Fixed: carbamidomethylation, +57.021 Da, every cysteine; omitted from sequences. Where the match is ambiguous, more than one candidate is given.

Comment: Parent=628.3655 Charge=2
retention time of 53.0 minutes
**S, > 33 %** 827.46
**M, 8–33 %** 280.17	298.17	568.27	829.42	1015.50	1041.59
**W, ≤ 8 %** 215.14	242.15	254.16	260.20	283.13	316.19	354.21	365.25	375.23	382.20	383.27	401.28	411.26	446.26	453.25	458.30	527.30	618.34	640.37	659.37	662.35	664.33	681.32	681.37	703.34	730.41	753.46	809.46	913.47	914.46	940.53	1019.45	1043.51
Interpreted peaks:
b_2 215.14
y_2 260.20
b_3-H2O 298.17
b_3 316.19
y_3 375.23
b_4-H2O 411.26
y_4 446.26
int(PANVAD) 568.27
y_6 659.37
y_7 730.41
y_8-H2O 809.46
y_8 827.46
y_9 940.53
y_10 1041.59
Likeliest peptide: LTTIPANVADLK (0.99)
Chemical formula: C56H98N14O18; Neutral mass: 1254.716 Da

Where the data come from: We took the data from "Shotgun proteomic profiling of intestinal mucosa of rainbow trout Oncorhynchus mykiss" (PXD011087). The sample comes from Oncorhynchus mykiss. For digestion, trypsin was used. Mass spectrometer: TripleTOF 5600.